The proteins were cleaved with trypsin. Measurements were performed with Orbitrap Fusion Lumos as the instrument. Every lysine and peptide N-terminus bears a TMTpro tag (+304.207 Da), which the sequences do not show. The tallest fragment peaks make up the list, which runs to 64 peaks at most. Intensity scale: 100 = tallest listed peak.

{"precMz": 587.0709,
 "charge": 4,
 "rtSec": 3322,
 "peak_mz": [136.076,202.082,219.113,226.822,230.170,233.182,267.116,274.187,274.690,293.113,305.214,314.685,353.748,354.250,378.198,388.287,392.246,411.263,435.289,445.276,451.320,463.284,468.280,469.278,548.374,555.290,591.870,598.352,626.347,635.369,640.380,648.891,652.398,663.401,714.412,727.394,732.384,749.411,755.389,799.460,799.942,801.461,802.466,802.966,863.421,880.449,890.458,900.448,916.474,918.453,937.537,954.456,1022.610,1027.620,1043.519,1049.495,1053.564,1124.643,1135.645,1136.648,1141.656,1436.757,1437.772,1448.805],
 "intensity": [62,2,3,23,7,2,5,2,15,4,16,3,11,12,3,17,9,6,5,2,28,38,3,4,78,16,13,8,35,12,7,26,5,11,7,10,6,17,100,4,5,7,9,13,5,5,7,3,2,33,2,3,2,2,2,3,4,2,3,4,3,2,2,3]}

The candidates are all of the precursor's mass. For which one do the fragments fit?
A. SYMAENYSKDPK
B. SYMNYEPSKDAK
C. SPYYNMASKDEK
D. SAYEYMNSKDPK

D
Match counts for b and y ions: 6 for A, 2 for B, 2 for C and 13 for D.

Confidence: 0.99
Explained peaks:
m/z 136.076: immonium Y
m/z 202.082: internal NS
m/z 274.690: y2 2+
m/z 293.113: internal YE
m/z 305.214: cleaved tag
m/z 392.246: b1
m/z 435.289: a2
m/z 445.276: b2-H2O
m/z 451.320: y1
m/z 463.284: b2
m/z 548.374: y2
m/z 591.870: y5 2+
m/z 598.352: a3
m/z 626.347: b3
m/z 635.369: internal SKD
m/z 640.380: y6-NH3 2+
m/z 648.891: y6 2+
m/z 663.401: y3
m/z 714.412: y7 2+
m/z 727.394: a4
m/z 749.411: internal NSKD
m/z 755.389: b4
m/z 890.458: a5
m/z 900.448: b5-H2O
m/z 918.453: b5
m/z 1049.495: b6